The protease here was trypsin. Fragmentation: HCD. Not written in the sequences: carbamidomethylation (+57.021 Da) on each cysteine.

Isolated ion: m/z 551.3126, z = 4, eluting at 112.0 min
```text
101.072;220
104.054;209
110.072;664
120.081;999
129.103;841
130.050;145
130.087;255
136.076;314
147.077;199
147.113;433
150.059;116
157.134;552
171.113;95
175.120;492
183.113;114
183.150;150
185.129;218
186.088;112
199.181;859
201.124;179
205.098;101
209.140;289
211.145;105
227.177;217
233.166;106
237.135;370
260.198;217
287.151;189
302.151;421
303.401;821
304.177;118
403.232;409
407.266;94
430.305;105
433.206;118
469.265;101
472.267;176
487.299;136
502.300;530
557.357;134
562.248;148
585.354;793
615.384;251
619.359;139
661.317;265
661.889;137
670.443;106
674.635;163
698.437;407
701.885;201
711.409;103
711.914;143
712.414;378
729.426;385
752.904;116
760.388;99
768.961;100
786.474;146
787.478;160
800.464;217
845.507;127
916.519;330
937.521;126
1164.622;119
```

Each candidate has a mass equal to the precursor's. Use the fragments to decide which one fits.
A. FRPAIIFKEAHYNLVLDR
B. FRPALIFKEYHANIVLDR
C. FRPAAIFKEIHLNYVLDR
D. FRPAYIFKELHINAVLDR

Which one? B, FRPALIFKEYHANIVLDR. b and y ions matched in the spectrum: 12 for A, 16 for B, 6 for C and 9 for D.

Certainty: 99%
Marked peaks: 110.072 imm H; 120.081 imm F; 136.076 imm Y; 157.134 internal AL-CO; 175.120 y1; 185.129 internal AL; 186.088 internal AN; 199.181 internal LI-CO; 227.177 internal LI; 287.151 b2-NH3; 304.177 b2; 403.232 y3; 469.265 y8++; 472.267 b4; 487.299 b8++; 502.300 y4; 557.357 a5; 585.354 b5; 615.384 y5; 670.443 a6; 698.437 b6; 701.885 b11++; 711.409 y6-H2O; 729.426 y6; 752.904 y12++; 800.464 y7; 845.507 b7; 937.521 y8